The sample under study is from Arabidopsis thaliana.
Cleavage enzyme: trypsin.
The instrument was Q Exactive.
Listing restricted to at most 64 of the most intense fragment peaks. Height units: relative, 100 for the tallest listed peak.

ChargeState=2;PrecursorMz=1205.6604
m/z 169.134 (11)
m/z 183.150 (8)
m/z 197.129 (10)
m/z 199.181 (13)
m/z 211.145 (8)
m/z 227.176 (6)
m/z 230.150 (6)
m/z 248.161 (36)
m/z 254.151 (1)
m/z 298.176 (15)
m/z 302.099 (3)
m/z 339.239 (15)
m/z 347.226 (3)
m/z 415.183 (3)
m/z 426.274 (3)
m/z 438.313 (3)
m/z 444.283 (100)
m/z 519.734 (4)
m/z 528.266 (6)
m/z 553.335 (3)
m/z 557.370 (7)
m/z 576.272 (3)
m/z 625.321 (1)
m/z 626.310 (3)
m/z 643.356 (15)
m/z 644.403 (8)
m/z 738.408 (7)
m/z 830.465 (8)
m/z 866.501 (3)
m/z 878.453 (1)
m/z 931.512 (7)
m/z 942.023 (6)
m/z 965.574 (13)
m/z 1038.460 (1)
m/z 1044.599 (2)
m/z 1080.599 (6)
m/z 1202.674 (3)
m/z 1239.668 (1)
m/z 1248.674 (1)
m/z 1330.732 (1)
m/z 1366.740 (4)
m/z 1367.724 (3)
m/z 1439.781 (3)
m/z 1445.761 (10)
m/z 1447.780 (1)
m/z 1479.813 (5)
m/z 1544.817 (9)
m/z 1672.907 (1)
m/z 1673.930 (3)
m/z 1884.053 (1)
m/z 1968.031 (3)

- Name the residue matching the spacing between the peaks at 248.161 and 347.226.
  Peak-to-peak difference 99.065; matches valine (V), residue mass 99.068.

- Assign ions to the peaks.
  169.134: PV-CO internal, 183.150: PL-CO internal, 197.129: PV internal, 199.181: a2+, 211.145: PL internal, 227.176: b2+, 230.150: y2-H2O+, 248.161: y2+, 298.176: SLP internal, 302.099: EGD internal, 339.239: PLK internal, 347.226: y3+, 415.183: LEGD internal, 426.274: y4-H2O+, 444.283: y4+, 528.266: b5+, 553.335: PLKVD internal, 557.370: y5+, 625.321: b6+, 644.403: y6+, 738.408: b7+, 830.465: y8+, 866.501: b8+, 931.512: y9+, 942.023: y18++, 965.574: b9+, 1044.599: y10+, 1080.599: b10+, 1202.674: y12+, 1330.732: y13+, 1366.740: b13+, 1445.761: y14+, 1479.813: b14+, 1544.817: y15+, 1672.907: y16+

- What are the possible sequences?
  LLEGDPLKVDQSALTGESLPVTK (0.99)

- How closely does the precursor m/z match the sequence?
  Taking 1205.6574 as the calculated m/z, the error equals +2.5 ppm.

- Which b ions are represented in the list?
  b2, b5, b6, b7, b8, b9, b10, b13 and b14.

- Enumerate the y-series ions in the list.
  y2, y3, y4, y5, y6, y8, y9, y10, y12, y13, y14, y15, y16 and y18.

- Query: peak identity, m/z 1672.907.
  Peak m/z 1672.907 -> y16+: the last 16 residues (KVDQSALTGESLPVTK), charge 1+.